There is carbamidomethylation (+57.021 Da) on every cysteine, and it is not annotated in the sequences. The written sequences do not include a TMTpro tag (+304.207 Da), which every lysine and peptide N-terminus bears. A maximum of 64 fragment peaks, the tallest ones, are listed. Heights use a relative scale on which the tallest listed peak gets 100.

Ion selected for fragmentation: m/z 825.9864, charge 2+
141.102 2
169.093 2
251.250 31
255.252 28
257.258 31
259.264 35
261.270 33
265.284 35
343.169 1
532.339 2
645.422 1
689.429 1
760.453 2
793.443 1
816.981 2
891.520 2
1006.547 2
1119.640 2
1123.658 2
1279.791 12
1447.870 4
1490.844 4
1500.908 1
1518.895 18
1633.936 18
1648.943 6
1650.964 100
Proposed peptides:
#1 NILDSKPAAN, 90%
Modifications: only the fixed ones | Theoretical neutral mass: 1649.9598 Da | Error: -0.9 ppm | Intensity explained: 39% | Cleavages seen: 6 of 9 | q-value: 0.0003 | Observed mass: 1649.958 Da | Termini: one end was not made by the enzyme | Residues whose order the peaks leave open: N1-I2, S5-K6, P7-A8
Ions assigned:
141.102 2 ?
169.093 2 ?
251.250 31 ?
255.252 28 ?
257.258 31 ?
259.264 35 ?
261.270 33 ?
265.284 35 ?
343.169 1 ?
532.339 2 b2+
645.422 1 b3+
689.429 1 ?
760.453 2 b4+
793.443 1 ?
816.981 2 p-H2O++
891.520 2 y6+
1006.547 2 y7+
1119.640 2 y8+
1123.658 2 ?
1279.791 12 b6+
1447.870 4 b8+
1490.844 4 ?
1500.908 1 b9-H2O+
1518.895 18 b9+
1633.936 18 ?
1648.943 6 ?
1650.964 100 p+

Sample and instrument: The analysed material came from Cricetulus griseus. Recorded for this sample: run type: fraction series; strain: CHO-K1 GS; material: cells; extract: tryptic peptides, high pH reversed-phase fraction; fraction: fraction 3. Protein digestion was performed with trypsin. Mass spectrometer used: timsTOF Pro.